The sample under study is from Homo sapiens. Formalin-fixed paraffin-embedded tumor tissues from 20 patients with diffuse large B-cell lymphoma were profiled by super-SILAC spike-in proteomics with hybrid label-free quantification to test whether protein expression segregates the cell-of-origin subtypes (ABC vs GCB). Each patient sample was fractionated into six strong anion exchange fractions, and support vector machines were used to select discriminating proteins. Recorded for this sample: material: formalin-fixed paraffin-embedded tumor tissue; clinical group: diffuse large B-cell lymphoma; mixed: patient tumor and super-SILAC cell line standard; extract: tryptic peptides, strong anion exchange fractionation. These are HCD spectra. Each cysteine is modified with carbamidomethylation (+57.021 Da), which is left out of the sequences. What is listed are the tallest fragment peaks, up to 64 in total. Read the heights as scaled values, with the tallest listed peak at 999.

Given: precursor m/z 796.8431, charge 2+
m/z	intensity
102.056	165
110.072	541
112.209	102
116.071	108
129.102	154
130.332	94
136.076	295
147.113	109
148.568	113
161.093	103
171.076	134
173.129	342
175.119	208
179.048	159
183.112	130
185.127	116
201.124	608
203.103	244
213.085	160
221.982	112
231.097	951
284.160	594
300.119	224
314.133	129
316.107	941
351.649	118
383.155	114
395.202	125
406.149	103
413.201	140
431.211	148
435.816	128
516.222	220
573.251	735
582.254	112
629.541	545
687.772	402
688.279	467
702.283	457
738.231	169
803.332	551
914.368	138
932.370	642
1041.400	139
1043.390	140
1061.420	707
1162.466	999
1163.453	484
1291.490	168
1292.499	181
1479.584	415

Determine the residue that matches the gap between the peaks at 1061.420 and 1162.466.
A difference of 101.046 is observed; it matches threonine (T), residue mass 101.048.

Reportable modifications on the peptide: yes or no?
Negative.

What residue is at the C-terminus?
It is cysteine (C).

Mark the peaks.
179.05 y1, 316.11 y2, 516.22 y4, 573.25 y5, 702.28 y6, 803.33 y7, 932.37 y8, 1061.42 y9, 1162.47 y10, 1291.49 y11, 1479.58 y13, 201.12 b2, 431.21 b4, 914.37 y8-H2O, 687.77 y12-H2O 2+, 183.11 b2-H2O, 284.16 b3-H2O, 413.20 b4-H2O, 173.13 a2, 203.10 internal TE-CO, 213.09 internal TE-H2O, 231.10 internal TE, 395.20 internal GSLH, 102.06 imm E, 110.07 imm H, 688.28 y12-H2O 2+ isotope, 1292.50 y11 isotope

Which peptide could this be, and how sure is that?
ISTETEETEGSLHC
Match confidence: confident

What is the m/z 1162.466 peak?
m/z 1162.466 is due to y10, that is, the last 10 residues (TEETEGSLHC), charge 1+.

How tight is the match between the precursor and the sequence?
By calculation the m/z is 796.8409, which means an error of +2.8 ppm.

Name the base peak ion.
m/z 1162.466 is identified as y10, representing the last 10 residues (TEETEGSLHC), charge 1+.